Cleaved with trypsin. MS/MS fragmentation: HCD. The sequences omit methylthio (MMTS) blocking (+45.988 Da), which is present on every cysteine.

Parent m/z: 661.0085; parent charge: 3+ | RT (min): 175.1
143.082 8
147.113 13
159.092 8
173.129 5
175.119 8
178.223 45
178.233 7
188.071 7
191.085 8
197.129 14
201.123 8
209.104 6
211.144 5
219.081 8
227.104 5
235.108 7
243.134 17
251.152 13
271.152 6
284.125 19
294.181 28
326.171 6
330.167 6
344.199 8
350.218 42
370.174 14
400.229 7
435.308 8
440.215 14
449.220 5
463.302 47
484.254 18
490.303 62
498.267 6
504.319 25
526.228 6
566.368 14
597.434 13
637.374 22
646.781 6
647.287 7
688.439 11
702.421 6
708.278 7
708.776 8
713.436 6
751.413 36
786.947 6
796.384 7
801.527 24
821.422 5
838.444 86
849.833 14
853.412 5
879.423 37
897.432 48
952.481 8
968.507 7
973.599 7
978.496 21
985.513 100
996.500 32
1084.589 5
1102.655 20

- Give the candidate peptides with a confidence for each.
  LVHLPSCTVFSNFPVFK
Estimated probability: 0.99
Competing matches: none in contention

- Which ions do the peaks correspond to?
    147.113 y_1
  294.181 y_2
  197.129 y_3^2+
  490.303 y_4
  637.374 y_5
  751.413 y_6
  838.444 y_7
  985.513 y_8
  1084.589 y_9
  350.218 b_3
  463.302 b_4
  796.384 b_7
  897.432 b_8
  449.220 b_8^2+
  996.500 b_9
  821.422 y_7-NH3
  484.254 y_8-H2O^2+
  879.423 b_8-H2O
  440.215 b_8-H2O^2+
  978.496 b_9-H2O
  435.308 a_4
  968.507 a_9
  173.129 TV-CO internal
  201.123 TV internal
  211.144 LP internal
  235.108 FS internal
  251.152 HL internal
  344.199 FPV internal

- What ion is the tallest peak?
  You are looking at y_8 at m/z 985.513, which corresponds to the last 8 residues (FSNFPVFK), charge 1+.

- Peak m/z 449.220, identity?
  m/z 449.220 is b_8^2+: the first 8 residues (LVHLPSCT), charge 2+.

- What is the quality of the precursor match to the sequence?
  Calculated m/z 661.0073 implies an error of +1.8 ppm.

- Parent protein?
  U3 small nucleolar RNA-associated protein 18 homolog (Utp18, Q5SSI6), residues 497 to 513.